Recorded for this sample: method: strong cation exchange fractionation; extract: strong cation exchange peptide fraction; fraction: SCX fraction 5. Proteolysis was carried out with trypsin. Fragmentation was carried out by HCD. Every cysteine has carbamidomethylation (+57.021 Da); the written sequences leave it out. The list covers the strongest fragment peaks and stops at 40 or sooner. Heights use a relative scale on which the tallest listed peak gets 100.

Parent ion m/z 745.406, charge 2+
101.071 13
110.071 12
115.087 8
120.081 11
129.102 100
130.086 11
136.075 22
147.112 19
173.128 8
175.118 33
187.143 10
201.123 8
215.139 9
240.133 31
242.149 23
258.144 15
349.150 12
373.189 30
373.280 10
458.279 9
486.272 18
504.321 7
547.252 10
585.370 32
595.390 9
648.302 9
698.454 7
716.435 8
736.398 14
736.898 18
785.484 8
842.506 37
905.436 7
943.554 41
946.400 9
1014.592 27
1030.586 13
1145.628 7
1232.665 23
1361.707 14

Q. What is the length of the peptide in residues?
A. 14 residues in total.

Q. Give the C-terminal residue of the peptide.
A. Arginine, R.

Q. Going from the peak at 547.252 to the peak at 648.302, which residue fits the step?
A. A gap of 101.050 fits threonine (T), residue mass 101.048.

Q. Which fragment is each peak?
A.
943.554,y9
842.506,y8
175.118,y1
585.370,y5
240.133,b2-H2O
1014.592,y10
1232.665,y12
736.898,parent-H2O++ iso1
258.144,b2
1361.707,y13
736.398,parent-H2O++
547.252,b5
187.143,int IT-CO
215.139,int IT
648.302,b6
785.484,y7
201.123,int SI
173.128,int SI-CO
698.454,y6
1145.628,y11
905.436,b9

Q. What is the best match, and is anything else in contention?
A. KESMATGSIPITVR
Conf.: confident

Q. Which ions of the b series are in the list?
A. b2, b5, b6 and b9.

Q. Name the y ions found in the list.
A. y1, y5, y6, y7, y8, y9, y10, y11, y12 and y13.